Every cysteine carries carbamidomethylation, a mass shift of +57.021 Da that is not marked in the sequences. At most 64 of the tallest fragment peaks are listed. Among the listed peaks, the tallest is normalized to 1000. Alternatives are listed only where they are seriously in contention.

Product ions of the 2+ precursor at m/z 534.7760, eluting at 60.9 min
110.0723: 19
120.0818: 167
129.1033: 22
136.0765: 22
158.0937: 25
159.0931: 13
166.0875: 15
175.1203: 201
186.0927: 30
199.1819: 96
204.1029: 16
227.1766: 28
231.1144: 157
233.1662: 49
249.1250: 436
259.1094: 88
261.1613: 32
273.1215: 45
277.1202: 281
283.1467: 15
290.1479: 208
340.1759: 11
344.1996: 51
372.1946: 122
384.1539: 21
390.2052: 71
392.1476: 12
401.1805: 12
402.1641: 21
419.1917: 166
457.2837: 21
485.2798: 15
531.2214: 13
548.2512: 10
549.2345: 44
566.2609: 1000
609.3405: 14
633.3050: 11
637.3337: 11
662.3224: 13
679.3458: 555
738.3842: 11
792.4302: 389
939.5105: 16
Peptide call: EFLIFEDR
Confidence in the match: high, 99%
Mods: none
Formula: C50H73N11O15
Monoisotopic mass: 1067.5288 Da
Mass error: +8.1 ppm
Matched intensity: 90%
Bonds covered: 6 of 7
Protein match: Uridine 5'-monophosphate synthase (UMPS, P11172)
Location: 306-313
Organism: Homo sapiens
Neutral mass: 1067.537 Da
Stretches of unproven order: E1-F2
Marked peaks: 175.1203 y(1) | 290.1479 y(2) | 419.1917 y(3) | 566.2609 y(4) | 679.3458 y(5) | 340.1759 y(5)^2+ | 792.4302 y(6) | 277.1202 b(2) | 390.2052 b(3) | 158.0937 y(1)-NH3 | 273.1215 y(2)-NH3 | 401.1805 y(3)-H2O | 402.1641 y(3)-NH3 | 548.2512 y(4)-H2O | 549.2345 y(4)-NH3 | 662.3224 y(5)-NH3 | 259.1094 b(2)-H2O | 372.1946 b(3)-H2O | 485.2798 b(4)-H2O | 249.1250 a(2) | 199.1819 internal-LI-CO | 227.1766 internal-LI | 233.1662 internal-FL-CO | 261.1613 internal-FL | 392.1476 internal-FED | 120.0818 F immonium

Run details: The sample under study is from Homo sapiens. The spectra were recorded with HCD fragmentation.